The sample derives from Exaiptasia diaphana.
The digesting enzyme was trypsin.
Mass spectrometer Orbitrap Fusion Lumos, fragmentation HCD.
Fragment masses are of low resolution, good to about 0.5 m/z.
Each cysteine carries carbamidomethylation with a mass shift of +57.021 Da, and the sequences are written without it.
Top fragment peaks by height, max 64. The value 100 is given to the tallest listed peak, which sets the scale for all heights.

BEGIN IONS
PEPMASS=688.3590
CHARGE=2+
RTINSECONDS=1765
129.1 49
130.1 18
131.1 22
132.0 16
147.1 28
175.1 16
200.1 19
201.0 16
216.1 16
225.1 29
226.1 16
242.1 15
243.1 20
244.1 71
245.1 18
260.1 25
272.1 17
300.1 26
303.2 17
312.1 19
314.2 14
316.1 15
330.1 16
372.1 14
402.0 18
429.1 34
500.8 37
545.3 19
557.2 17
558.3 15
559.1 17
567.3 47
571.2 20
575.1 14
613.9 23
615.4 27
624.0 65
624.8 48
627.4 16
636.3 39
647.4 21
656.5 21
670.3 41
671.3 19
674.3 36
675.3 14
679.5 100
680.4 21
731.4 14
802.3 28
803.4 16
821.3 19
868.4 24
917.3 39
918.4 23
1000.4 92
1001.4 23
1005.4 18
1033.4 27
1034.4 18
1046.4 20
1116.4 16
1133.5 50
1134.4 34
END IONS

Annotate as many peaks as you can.
p-H2O²⁺ at 679.5 | y10²⁺ at 624.0 | y9 at 1133.5 | y1-H2O at 129.1 | y9²⁺ at 567.3 | y7 at 917.3 | y5 at 674.3 | y9 M+1 at 1134.4 | b2-H2O at 225.1 | y6 at 802.3 | y1 at 147.1 | y7 M+1 at 918.4 | y8 at 1046.4 | b2 at 243.1 | b3-H2O at 312.1 | y4 at 545.3 | y2 at 303.2 | b3 at 330.1 | y6 M+1 at 803.4 | y5 M+1 at 675.3

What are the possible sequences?
[Acetyl]-SISEDKELERK
ID confidence: confident

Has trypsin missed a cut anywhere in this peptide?
2, C-terminal to K6 and R10.

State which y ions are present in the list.
y1, y2, y4, y5, y6, y7, y8, y9 and y10.